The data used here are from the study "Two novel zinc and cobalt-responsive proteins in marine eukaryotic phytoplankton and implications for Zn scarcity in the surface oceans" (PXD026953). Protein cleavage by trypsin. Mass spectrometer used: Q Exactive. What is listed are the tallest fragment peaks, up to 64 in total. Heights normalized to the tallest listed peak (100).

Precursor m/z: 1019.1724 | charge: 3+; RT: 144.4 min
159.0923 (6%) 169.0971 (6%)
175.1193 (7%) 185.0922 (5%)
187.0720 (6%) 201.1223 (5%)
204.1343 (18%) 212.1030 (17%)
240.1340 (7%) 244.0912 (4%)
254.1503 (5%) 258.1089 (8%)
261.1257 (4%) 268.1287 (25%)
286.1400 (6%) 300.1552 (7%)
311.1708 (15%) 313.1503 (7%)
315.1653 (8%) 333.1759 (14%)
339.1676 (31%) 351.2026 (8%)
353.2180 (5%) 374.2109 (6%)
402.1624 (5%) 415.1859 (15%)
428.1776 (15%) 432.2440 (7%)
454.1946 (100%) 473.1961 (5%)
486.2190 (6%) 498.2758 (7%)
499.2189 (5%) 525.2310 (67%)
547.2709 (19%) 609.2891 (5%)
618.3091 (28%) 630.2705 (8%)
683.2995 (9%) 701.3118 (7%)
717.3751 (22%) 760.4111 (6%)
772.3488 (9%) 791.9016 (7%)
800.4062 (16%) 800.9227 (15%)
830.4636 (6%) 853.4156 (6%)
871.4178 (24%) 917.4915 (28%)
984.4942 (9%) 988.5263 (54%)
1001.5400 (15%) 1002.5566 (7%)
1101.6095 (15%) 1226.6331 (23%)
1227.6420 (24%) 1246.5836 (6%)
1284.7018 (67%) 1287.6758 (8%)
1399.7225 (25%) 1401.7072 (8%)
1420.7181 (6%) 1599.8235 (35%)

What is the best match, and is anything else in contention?
AGSADDIAAVISAAGGEPNTDAIASLVADVEGK
How sure: secure, 99%

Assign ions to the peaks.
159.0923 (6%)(n/a) 169.0971 (6%)(n/a)
175.1193 (7%)(n/a) 185.0922 (5%)(n/a)
187.0720 (6%)(n/a) 201.1223 (5%)(n/a)
204.1343 (18%)(y2) 212.1030 (17%)(n/a)
240.1340 (7%)(n/a) 244.0912 (4%)(GGE internal)
254.1503 (5%)(n/a) 258.1089 (8%)(n/a)
261.1257 (4%)(n/a) 268.1287 (25%)(n/a)
286.1400 (6%)(VAD internal) 300.1552 (7%)(DIA internal)
311.1708 (15%)(n/a) 313.1503 (7%)(PNT internal)
315.1653 (8%)(y3-H2O) 333.1759 (14%)(y3)
339.1676 (31%)(n/a) 351.2026 (8%)(n/a)
353.2180 (5%)(n/a) 374.2109 (6%)(n/a)
402.1624 (5%)(b5) 415.1859 (15%)(n/a)
428.1776 (15%)(PNTD internal) 432.2440 (7%)(y4)
454.1946 (100%)(n/a) 473.1961 (5%)(n/a)
486.2190 (6%)(n/a) 498.2758 (7%)(n/a)
499.2189 (5%)(n/a) 525.2310 (67%)(n/a)
547.2709 (19%)(y5) 609.2891 (5%)(n/a)
618.3091 (28%)(y6) 630.2705 (8%)(b7)
683.2995 (9%)(b8-H2O) 701.3118 (7%)(b8)
717.3751 (22%)(y7) 760.4111 (6%)(n/a)
772.3488 (9%)(b9) 791.9016 (7%)(y16-NH3²⁺)
800.4062 (16%)(y16²⁺) 800.9227 (15%)(n/a)
830.4636 (6%)(y8) 853.4156 (6%)(b10-H2O)
871.4178 (24%)(b10) 917.4915 (28%)(y9)
984.4942 (9%)(b11) 988.5263 (54%)(y10)
1001.5400 (15%)(n/a) 1002.5566 (7%)(n/a)
1101.6095 (15%)(y11) 1226.6331 (23%)(n/a)
1227.6420 (24%)(n/a) 1246.5836 (6%)(n/a)
1284.7018 (67%)(n/a) 1287.6758 (8%)(y13)
1399.7225 (25%)(n/a) 1401.7072 (8%)(n/a)
1420.7181 (6%)(y30²⁺) 1599.8235 (35%)(y16)

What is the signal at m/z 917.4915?
The ion y9 gives the peak at m/z 917.4915; it corresponds to the last 9 residues (SLVADVEGK), charge 1+.